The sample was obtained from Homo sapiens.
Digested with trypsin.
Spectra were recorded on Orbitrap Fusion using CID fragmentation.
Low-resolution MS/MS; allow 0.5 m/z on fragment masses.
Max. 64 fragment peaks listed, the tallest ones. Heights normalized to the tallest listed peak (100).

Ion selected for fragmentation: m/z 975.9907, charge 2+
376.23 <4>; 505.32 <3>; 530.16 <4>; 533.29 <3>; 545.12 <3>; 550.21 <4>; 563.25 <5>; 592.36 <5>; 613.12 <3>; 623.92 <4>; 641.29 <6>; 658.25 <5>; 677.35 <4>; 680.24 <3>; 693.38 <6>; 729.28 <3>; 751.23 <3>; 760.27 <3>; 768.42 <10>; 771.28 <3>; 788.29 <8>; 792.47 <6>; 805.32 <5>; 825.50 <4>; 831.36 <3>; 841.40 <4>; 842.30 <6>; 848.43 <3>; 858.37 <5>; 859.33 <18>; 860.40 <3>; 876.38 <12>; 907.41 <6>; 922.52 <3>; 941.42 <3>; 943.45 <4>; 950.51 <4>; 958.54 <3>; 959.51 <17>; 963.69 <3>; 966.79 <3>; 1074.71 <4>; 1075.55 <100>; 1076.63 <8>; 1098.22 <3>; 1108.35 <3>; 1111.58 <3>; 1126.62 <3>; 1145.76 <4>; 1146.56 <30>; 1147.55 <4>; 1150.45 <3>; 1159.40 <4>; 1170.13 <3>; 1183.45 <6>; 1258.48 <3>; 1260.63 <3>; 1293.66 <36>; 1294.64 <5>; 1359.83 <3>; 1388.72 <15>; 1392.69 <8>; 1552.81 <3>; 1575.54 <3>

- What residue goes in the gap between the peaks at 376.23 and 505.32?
  Between the peaks lies a gap of 129.09, matching glutamate (E), for which the residue mass is 129.04.

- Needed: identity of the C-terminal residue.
  Lysine (K).

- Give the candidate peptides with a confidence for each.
  LGNNC(cam)VFAPADVTSEK(tmt) - very high

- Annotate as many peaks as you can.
  y1 (376.23); y2 (505.32); y3 (592.36); y4 (693.38); y5 (792.47); y6 (907.41); y8 (1075.55); y9 (1146.56); y10 (1293.66); y11 (1392.69); y12 (1552.81); b6 (658.25); b7 (805.32); b8 (876.38); b11 (1159.40); b12 (1258.48); b15 (1575.54); b6-NH3 (641.29); b7-NH3 (788.29); b8-H2O (858.37); b8-NH3 (859.33); b8-NH3 M+1 (860.40); y8 M+1 (1076.63); y9 M+1 (1147.55); y10 M+1 (1294.64)

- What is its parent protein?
  3-hydroxyacyl-CoA dehydrogenase type-2 (HSD17B10, Q99714), residues 54 to 69.

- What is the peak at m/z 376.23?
  The peak at m/z 376.23 comes from y1, that is, the last residue (K), charge 1+.

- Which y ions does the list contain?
  y1, y2, y3, y4, y5, y6, y8, y9, y10, y11 and y12.

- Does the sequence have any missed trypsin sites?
  No.